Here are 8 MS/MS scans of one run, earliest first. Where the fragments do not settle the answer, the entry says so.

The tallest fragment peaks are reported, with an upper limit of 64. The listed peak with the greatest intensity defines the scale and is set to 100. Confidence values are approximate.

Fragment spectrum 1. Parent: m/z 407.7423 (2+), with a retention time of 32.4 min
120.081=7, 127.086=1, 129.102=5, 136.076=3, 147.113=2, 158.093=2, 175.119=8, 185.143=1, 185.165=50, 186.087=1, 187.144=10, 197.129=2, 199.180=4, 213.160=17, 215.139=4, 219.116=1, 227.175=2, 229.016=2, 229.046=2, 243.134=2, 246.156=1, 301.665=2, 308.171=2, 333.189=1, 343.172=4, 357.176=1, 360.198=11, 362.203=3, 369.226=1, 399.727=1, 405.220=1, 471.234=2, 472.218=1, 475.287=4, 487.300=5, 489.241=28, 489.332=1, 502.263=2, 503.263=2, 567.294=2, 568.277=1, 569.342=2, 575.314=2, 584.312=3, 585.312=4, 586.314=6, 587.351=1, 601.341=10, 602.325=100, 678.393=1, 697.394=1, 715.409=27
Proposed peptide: VLLENAR
Assignment confidence: 0.99
Also possible: n/a
Backbone bonds with an ion: 6 of 6
Ion assignments:
175.119 → y1
246.156 → y2
360.198 → y3
489.241 → y4
602.325 → y5
301.665 → y5++
715.409 → y6
213.160 → b2
158.093 → y1-NH3
343.172 → y3-NH3
471.234 → y4-H2O
472.218 → y4-NH3
584.312 → y5-H2O
697.394 → y6-H2O
185.165 → a2
186.087 → NA internal
199.180 → LL-CO internal
215.139 → LE-CO internal
227.175 → LL internal
243.134 → LE internal
357.176 → LEN internal

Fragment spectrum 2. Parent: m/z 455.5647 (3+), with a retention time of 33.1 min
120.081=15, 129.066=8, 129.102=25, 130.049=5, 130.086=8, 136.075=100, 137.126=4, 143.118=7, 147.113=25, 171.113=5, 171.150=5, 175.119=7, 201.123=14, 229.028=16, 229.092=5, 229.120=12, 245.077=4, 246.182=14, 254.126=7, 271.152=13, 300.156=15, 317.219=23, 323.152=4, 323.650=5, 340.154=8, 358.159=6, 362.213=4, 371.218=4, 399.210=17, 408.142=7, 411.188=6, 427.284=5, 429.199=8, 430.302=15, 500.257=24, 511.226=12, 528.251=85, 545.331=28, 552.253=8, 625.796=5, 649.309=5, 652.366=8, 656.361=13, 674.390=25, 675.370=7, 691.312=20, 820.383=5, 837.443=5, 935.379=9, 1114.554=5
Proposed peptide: NRQEYEDIAVK
Assignment confidence: 0.99
Also possible: n/a
Backbone bonds with an ion: 9 of 10
Ion assignments:
147.113 → y1
246.182 → y2
317.219 → y3
430.302 → y4
545.331 → y5
837.443 → y7
271.152 → b2
399.210 → b3
528.251 → b4
691.312 → b5
935.379 → b7
129.102 → y1-H2O
130.086 → y1-NH3
656.361 → y6-H2O
254.126 → b2-NH3
511.226 → b4-NH3
371.218 → a3
500.257 → a4
143.118 → AV-CO internal
171.113 → AV internal
201.123 → DI-CO internal
229.120 → DI internal
245.077 → ED internal
300.156 → DIA internal
358.159 → EDI internal
408.142 → YED internal
429.199 → EDIA internal
136.075 → imm Y

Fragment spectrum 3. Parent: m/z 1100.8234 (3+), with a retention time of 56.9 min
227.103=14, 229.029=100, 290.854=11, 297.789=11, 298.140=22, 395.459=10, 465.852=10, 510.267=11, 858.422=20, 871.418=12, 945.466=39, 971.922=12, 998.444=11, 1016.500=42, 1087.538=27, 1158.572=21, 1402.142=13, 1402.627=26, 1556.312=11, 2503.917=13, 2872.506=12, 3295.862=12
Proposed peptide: EAPEAPAVGREDASAEDSC(+57.02)AEAAASGAADGATAPK
Assignment confidence: 0.60
Also possible: n/a
Ion assignments:
858.422 → y10
945.466 → y11
1016.500 → y12
1087.538 → y13
1158.572 → y14
1402.142 → y30++
298.140 → b3
971.922 → b19++
227.103 → PE internal

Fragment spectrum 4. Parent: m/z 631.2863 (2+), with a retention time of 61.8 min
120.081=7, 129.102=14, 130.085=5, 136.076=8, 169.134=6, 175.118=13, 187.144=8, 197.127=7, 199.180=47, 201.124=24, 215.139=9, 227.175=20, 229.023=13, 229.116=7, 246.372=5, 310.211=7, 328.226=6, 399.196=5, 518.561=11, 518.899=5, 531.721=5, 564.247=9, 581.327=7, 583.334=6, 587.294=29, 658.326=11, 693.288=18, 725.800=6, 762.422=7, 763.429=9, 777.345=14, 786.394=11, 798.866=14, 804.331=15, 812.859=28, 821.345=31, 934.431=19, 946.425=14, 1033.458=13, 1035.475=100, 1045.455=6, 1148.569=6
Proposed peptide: DLSC(+57.02)QAPWER
Assignment confidence: 0.99
Also possible: n/a
Backbone bonds with an ion: 6 of 9
Ion assignments:
175.118 → y1
587.294 → y4
658.326 → y5
786.394 → y6
946.425 → y7
1033.458 → y8
229.116 → b2
201.124 → a2

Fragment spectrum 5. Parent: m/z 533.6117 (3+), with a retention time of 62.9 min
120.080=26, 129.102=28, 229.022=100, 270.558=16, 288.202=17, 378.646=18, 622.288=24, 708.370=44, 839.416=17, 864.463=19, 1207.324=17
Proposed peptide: KEYNSIGVSGFEIR
Assignment confidence: 0.90
Also possible: n/a
Backbone bonds with an ion: 4 of 13
Ion assignments:
288.202 → y2
708.370 → y6
864.463 → y8
622.288 → b5
120.080 → imm F

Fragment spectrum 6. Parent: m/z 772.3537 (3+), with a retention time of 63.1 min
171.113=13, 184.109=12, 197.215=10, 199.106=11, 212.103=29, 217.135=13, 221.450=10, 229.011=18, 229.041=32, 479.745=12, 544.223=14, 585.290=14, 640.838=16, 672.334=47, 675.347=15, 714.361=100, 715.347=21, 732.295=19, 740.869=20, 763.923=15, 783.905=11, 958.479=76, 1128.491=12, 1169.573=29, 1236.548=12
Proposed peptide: TPTDESTPTSEPNPFPFHEGK
Assignment confidence: 0.90
Also possible: n/a
Backbone bonds with an ion: 6 of 20
Ion assignments:
714.361 → y6
958.479 → y8
479.745 → y8++
1169.573 → y10
585.290 → y10++
199.106 → b2
544.223 → b5
732.295 → b7
1128.491 → b11-H2O
171.113 → a2
184.109 → PN-CO internal
212.103 → PN internal

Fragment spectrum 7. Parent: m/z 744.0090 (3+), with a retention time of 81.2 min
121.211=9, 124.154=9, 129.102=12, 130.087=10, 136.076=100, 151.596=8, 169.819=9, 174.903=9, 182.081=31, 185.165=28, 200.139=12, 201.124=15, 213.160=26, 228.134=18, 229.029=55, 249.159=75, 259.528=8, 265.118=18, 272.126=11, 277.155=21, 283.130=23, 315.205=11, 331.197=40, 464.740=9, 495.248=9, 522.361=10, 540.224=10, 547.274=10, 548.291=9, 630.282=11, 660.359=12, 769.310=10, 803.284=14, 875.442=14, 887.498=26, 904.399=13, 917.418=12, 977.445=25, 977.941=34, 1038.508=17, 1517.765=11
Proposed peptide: YIFDNC(+57.02)HELYSQLTDPSK
Assignment confidence: 0.90
Also possible: n/a
Backbone bonds with an ion: 7 of 17
Ion assignments:
331.197 → y3
547.274 → y5
660.359 → y6
875.442 → y8
1038.508 → y9
977.445 → y16++
277.155 → b2
540.224 → b8++
129.102 → y1-H2O
130.087 → y1-NH3
249.159 → a2
136.076 → imm Y
977.941 → y16++ 13C

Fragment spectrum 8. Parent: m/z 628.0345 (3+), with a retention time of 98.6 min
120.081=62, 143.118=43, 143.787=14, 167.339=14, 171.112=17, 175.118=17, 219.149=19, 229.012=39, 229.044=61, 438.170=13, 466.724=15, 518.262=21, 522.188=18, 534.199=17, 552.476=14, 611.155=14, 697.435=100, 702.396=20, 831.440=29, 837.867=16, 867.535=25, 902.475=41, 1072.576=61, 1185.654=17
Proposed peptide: RVLFADEALGLPLAQLR
Assignment confidence: 0.90
Also possible: n/a
Backbone bonds with an ion: 7 of 16
Ion assignments:
175.118 → y1
697.435 → y6
867.535 → y8
702.396 → b6
831.440 → b7
902.475 → b8
1072.576 → b10
1185.654 → b11
120.081 → b2-NH3++
143.118 → LG-CO internal
171.112 → LG internal

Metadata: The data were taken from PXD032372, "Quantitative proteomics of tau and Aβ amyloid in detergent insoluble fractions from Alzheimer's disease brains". This one is from Homo sapiens. Sarkosyl-insoluble pellets from frontal cortex of Alzheimer's disease brains were analysed by quantitative proteomics to measure amyloid-beta and tau peptides and their modifications. All runs are from AD brains; there is no control group. Recorded for this sample: material: frontal cortex; clinical group: Alzheimer's disease. Proteins were cut into peptides with trypsin. Spectra were recorded on Orbitrap Eclipse using HCD fragmentation.